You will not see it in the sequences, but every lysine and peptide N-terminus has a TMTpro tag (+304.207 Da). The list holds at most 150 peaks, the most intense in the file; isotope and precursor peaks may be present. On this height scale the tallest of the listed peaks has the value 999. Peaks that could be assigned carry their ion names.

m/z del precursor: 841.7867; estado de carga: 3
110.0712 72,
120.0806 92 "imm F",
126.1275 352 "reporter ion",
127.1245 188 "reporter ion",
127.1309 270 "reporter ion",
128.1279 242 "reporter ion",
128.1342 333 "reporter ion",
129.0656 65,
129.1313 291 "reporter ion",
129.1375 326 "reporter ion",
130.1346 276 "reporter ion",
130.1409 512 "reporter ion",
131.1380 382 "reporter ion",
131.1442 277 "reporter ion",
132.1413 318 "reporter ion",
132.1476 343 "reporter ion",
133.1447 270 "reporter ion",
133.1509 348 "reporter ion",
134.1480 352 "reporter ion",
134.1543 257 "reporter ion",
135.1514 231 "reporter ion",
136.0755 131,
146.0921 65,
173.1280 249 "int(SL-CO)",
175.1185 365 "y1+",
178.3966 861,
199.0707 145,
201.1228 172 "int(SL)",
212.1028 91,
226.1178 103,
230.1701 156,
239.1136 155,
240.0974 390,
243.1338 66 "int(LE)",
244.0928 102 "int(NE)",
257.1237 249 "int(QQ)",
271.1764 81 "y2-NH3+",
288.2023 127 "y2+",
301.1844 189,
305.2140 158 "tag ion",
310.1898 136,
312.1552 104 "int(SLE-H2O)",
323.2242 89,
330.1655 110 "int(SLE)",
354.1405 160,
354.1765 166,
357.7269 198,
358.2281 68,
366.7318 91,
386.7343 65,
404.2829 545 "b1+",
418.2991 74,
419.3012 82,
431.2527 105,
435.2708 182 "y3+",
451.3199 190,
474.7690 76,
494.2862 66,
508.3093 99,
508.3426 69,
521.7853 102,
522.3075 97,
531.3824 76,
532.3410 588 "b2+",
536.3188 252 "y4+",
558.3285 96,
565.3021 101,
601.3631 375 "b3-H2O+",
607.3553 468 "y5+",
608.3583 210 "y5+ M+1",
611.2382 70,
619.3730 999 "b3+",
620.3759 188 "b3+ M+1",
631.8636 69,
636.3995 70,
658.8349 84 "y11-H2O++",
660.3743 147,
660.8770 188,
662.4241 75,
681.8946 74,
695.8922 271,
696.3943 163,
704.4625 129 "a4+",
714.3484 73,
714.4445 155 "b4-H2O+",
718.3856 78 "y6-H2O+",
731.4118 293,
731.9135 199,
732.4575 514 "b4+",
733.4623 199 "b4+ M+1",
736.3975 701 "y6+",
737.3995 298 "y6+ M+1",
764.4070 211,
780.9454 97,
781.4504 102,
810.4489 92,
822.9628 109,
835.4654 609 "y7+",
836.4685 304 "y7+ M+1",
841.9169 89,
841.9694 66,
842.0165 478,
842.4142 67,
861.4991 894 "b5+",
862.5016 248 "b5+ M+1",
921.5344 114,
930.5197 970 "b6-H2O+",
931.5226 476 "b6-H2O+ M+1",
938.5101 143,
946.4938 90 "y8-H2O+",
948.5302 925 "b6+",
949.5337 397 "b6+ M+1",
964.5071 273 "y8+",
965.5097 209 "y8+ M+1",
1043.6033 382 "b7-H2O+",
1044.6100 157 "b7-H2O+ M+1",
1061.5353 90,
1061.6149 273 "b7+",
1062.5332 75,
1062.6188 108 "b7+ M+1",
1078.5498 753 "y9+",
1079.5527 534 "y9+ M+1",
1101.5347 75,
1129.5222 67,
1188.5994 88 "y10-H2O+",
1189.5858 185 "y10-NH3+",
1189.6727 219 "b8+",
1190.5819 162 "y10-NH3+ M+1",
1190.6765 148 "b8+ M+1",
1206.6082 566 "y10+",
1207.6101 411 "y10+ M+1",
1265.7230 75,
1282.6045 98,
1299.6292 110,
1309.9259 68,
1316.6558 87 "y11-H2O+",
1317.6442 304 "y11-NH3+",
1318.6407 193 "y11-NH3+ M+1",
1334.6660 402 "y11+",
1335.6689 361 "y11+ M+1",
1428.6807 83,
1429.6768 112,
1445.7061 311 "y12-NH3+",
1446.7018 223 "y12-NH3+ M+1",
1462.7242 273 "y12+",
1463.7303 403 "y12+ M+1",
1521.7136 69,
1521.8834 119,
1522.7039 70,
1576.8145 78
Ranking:
1) VQSLESIQQQNEVEATFLR [99%]
Monoisotopic mass: 2522.3301 Da | Precursor error: +3.2 ppm | Source protein: AP-1-like transcription factor YAP1 (YAP1, P19880) | Location: 96-114 | Species: Saccharomyces cerevisiae

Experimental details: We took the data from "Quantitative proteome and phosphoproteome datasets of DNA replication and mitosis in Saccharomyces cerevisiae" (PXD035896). Species of origin: Saccharomyces cerevisiae. Sample details: strain: W303; material: cells; genotype: wild type; medium: YEPD (yeast extract, peptone, glucose); method: TMT isobaric labelling. The digesting enzyme was trypsin. The data were collected using HCD fragmentation.